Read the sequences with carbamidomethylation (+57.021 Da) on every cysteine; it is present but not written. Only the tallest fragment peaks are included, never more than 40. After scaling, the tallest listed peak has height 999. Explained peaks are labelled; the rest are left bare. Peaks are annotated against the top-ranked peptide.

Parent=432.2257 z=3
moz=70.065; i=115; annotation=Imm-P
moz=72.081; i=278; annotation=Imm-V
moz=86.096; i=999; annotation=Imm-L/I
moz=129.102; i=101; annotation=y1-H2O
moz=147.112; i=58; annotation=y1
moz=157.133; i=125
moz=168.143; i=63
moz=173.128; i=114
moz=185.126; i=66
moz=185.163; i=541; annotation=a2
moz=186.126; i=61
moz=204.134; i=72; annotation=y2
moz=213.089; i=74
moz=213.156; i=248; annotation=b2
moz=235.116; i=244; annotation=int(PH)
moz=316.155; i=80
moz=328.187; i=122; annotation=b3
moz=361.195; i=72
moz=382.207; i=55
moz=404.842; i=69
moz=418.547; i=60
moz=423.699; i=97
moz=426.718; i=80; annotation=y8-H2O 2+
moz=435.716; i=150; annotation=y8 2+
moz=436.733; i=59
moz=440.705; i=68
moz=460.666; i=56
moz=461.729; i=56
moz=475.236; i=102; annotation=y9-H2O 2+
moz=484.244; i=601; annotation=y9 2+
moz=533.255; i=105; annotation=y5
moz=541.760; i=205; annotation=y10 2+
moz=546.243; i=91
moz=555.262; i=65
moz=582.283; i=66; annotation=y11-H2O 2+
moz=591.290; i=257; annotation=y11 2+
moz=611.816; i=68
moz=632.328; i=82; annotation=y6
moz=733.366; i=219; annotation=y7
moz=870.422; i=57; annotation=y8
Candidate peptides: {"IVDPHTVDVDGK": 0.99}
PTMs: none
Explained intensity: 77%
Bonds covered: 9 of 11
Precursor neutral mass: 1293.655 Da

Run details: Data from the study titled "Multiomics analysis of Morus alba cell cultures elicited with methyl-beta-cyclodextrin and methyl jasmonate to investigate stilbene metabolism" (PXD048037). Sample source (organism): Morus alba. Sample details: material: suspension culture cells; extract: total protein, phenol extraction, tryptic digest. Proteolysis was carried out with trypsin. The measurements used 6550 iFunnel Q-TOF LC/MS as the mass spectrometer and CID for fragmentation.